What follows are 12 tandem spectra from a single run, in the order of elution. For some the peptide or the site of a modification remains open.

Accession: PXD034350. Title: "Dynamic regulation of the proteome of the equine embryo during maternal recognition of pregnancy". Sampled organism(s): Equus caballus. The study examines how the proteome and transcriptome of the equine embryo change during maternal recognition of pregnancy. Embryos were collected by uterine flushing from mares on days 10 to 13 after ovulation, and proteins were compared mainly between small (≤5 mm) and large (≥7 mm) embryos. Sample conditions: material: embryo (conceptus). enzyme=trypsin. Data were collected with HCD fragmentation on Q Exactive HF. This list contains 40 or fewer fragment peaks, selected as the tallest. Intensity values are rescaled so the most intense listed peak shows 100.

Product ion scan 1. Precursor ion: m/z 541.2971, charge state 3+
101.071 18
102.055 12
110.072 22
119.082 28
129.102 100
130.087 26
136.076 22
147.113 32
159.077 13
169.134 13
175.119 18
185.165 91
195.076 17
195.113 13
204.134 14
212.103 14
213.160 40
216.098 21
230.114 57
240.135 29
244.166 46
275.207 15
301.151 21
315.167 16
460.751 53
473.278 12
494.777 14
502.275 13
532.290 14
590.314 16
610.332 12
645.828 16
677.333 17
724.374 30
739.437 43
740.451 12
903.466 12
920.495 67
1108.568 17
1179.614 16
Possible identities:
#1 VLTQASTPVNHTQPK as its M+1 isotope, probability 99%
Backbone bonds with an ion: 9 of 14
Matched peaks: y1 at 147.113, y2 at 244.166, y4 at 473.278, y5 at 610.332, y6 at 724.374, y8 at 920.495, y8++ at 460.751, y10 at 1108.568, y11 at 1179.614, y11++ at 590.314, b2 at 213.160, y1-H2O at 129.102, y1-NH3 at 130.087, y8-NH3 at 903.466, y9-H2O++ at 502.275, y12-NH3++ at 645.828, a2 at 185.165, int(AS) at 159.077, int(TQ-H2O) at 212.103, int(TQ) at 230.114, int(TQA) at 301.151, int(PVNHTQ) at 677.333, imm(Q) at 101.071, imm(H) at 110.072

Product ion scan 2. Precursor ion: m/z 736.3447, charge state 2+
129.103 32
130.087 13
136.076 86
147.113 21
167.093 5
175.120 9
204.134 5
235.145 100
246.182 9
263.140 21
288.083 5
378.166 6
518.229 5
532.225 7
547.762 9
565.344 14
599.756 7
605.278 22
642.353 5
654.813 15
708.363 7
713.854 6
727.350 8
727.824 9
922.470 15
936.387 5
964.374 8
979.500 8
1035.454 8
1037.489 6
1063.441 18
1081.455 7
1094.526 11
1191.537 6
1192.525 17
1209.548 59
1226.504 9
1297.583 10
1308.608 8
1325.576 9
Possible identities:
#1 YVDD[+57.0215]NQDRYVK, probability 60%
#2 YVDDNQD[+57.0215]RYVK, probability 10%
#3 something else, probability 30%
The site of the modification is ambiguous.
Matched peaks under the best match: y1 at 147.113, y2 at 246.182, y4 at 565.344, y7 at 922.470, y8 at 1094.526, y8++ at 547.762, y9 at 1209.548, y9++ at 605.278, y10 at 1308.608, y10++ at 654.813, b2 at 263.140, b3 at 378.166, b8 at 1063.441, b8++ at 532.225, b9 at 1226.504, b10 at 1325.576, y1-H2O at 129.103, y1-NH3 at 130.087, y9-H2O at 1191.537, y9-NH3 at 1192.525, a2 at 235.145, a8 at 1035.454, a10 at 1297.583, precursor-NH3++ at 727.824, int(DD[+57.0215]) at 288.083, imm(Y) at 136.076

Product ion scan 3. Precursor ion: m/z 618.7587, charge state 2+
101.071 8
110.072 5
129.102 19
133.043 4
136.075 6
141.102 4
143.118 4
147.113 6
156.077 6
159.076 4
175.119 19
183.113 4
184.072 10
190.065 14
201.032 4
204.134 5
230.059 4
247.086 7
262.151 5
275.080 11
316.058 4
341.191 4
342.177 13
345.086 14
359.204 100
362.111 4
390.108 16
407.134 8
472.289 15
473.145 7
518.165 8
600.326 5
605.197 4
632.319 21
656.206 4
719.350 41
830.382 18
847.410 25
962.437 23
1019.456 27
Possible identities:
#1 [+57.0215]-C[+57.0215]GDQSC[+57.0215]IPSR, probability 90%
Backbone bonds with an ion: 9 of 9
Matched peaks: y1 at 175.119, y2 at 262.151, y3 at 359.204, y4 at 472.289, y5 at 632.319, y6 at 719.350, y7 at 847.410, y8 at 962.437, y9 at 1019.456, b2 at 275.080, b3 at 390.108, b4 at 518.165, b5 at 605.197, y3-H2O at 341.191, y3-NH3 at 342.177, y7-NH3 at 830.382, a1 at 190.065, a2 at 247.086, a3 at 362.111, imm(Q) at 101.071, imm(C(cam)) at 133.043

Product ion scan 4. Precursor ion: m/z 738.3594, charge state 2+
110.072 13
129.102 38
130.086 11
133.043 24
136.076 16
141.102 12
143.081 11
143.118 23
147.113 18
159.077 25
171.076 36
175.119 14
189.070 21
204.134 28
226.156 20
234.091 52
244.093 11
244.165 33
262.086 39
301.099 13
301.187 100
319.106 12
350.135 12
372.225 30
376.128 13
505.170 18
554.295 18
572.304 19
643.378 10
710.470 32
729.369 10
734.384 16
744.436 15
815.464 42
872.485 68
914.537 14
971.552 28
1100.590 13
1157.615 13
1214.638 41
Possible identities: none found

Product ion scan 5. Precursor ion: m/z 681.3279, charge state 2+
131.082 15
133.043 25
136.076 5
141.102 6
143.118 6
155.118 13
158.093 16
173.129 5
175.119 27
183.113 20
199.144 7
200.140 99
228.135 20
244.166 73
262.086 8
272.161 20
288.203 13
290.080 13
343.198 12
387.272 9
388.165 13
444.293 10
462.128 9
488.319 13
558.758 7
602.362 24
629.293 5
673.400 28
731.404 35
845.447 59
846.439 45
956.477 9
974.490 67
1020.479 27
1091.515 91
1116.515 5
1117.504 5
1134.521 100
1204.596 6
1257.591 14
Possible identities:
#1 NLC[+57.0215]ED[+57.0215]ANTVLR, probability 75%
#2 something else, probability 25%
Matched peaks: y1 at 175.119, y2 at 288.203, y3 at 387.272, y4 at 488.319, y5 at 602.362, y6 at 673.400, y7 at 845.447, y8 at 974.490, y9 at 1134.521, b2 at 228.135, b3 at 388.165, y1-NH3 at 158.093, y8-H2O at 956.477, y9-H2O at 1116.515, y9-NH3 at 1117.504, y9-H2O++ at 558.758, a2 at 200.140, int(C[+57.0215]E-CO) at 262.086, int(C[+57.0215]E) at 290.080, int(C[+57.0215]ED[+57.0215]) at 462.128, imm(C(cam)) at 133.043

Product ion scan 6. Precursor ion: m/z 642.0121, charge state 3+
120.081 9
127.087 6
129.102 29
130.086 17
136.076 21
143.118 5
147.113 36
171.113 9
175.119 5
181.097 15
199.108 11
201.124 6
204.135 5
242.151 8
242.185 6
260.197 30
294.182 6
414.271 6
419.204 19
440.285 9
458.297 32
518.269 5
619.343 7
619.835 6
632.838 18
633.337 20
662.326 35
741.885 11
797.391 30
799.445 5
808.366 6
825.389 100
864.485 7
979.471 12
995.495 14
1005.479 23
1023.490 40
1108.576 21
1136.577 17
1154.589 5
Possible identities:
#1 RALTSSPGTGESGKSTFIK, probability 35%
#2 IQVTPESLQFH[+57.0215]FHRK, probability 15%
#3 IQVTPESLQFHFH[+57.0215]RK, probability 15%
#4 IQVTPE[+57.0215]SLQFHFHRK, probability 5%
#5 something else, probability 30%
Matched peaks under the best match: y1 at 147.113, y2 at 260.197, y3++ at 204.135, y11 at 1154.589, y15++ at 741.885, y1-H2O at 129.102, y1-NH3 at 130.086, y2-H2O at 242.185, y10-H2O++ at 518.269, y11-H2O at 1136.577, imm(F) at 120.081

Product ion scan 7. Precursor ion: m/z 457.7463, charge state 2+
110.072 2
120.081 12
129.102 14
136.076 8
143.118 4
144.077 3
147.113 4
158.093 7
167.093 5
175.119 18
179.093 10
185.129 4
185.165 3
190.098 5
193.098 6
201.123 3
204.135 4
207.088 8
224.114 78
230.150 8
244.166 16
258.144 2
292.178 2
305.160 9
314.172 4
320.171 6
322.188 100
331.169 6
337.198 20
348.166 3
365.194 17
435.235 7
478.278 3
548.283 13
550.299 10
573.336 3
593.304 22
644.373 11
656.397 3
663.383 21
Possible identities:
#1 [+57.0215]-GHLLDFR, probability 75%
#2 something else, probability 25%
Matched peaks: y1 at 175.119, y2 at 322.188, y4 at 550.299, y5 at 663.383, b3 at 365.194, b4 at 478.278, b5 at 593.304, y1-NH3 at 158.093, y2-NH3 at 305.160, a2 at 224.114, a3 at 337.198, imm(H) at 110.072, imm(F) at 120.081

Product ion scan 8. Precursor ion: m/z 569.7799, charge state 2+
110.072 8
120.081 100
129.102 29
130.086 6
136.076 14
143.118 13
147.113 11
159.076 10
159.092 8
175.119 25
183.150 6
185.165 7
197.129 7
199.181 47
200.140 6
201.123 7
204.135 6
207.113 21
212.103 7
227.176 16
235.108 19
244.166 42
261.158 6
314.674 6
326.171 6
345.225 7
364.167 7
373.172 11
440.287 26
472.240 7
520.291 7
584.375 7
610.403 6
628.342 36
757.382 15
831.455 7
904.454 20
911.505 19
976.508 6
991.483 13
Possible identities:
#1 FSFEPE[+57.0215]GIR, probability 70%
#2 something else, probability 30%
Matched peaks: y1 at 175.119, y3 at 345.225, y5 at 628.342, y5++ at 314.674, y6 at 757.382, y7 at 904.454, y8 at 991.483, b2 at 235.108, b3-H2O at 364.167, a2 at 207.113, imm(F) at 120.081

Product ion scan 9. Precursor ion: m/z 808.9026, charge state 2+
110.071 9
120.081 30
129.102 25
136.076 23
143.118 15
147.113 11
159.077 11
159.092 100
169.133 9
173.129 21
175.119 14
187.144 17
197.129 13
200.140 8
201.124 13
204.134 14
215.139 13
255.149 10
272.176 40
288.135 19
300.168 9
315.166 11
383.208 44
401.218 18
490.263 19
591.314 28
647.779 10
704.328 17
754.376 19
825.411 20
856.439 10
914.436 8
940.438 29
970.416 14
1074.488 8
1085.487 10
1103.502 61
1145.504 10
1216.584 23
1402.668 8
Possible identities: not identified

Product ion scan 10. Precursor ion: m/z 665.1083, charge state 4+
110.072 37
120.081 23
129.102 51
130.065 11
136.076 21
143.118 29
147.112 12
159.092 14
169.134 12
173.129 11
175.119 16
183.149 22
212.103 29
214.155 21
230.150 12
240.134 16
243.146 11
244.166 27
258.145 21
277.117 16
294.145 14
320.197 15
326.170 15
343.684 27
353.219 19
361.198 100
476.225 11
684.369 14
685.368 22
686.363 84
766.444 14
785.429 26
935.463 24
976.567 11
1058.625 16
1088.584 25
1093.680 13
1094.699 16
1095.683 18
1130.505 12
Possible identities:
#1 NPVLLLHPLGGWTKDDDVPLDWR as its M+1 isotope, probability 90%
Backbone bonds with an ion: 8 of 22
Matched peaks: y1 at 175.119, y2 at 361.198, y3 at 476.225, y5 at 686.363, y5++ at 343.684, y6 at 785.429, y9 at 1130.505, y16++ at 935.463, b2 at 212.103, b3-NH3 at 294.145, int(TK) at 230.150, int(PLD) at 326.170, imm(H) at 110.072, imm(W) at 159.092

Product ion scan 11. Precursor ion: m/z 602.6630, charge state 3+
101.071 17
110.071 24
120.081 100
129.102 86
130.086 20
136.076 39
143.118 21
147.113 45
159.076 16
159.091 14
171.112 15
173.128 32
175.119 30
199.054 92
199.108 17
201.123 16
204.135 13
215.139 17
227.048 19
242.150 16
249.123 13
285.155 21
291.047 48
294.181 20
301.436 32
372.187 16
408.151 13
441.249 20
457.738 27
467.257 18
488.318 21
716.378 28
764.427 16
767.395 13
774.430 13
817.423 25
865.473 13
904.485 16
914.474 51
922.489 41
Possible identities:
#1 [+57.0215]-VQSLQATVGTFESILR, probability 40%
#2 something else, probability 60%
Matched peaks: y1 at 175.119, y4 at 488.318, y6 at 764.427, y7 at 865.473, y8 at 922.489, b2 at 285.155, b3 at 372.187, y8-H2O at 904.485, b4-H2O at 467.257, b7-H2O at 767.395, a1 at 129.102, imm(Q) at 101.071, imm(F) at 120.081

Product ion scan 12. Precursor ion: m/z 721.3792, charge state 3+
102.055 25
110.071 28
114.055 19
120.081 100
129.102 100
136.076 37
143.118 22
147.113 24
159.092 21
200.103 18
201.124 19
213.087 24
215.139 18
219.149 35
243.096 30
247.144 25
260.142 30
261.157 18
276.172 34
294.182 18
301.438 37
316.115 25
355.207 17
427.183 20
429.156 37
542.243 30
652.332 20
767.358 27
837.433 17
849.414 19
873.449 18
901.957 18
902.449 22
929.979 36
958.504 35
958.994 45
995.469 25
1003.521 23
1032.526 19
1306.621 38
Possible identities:
#1 VFLENVIRD[+57.0215]AVTYTEHAK, probability 35%
#2 something else, probability 65%
Matched peaks: y1 at 147.113, y3 at 355.207, y7 at 849.414, y14++ at 837.433, y15++ at 901.957, y16++ at 958.504, b2 at 247.144, y1-H2O at 129.102, y2-NH3 at 201.124, a2 at 219.149, imm(E) at 102.055, imm(H) at 110.071, imm(F) at 120.081, imm(Y) at 136.076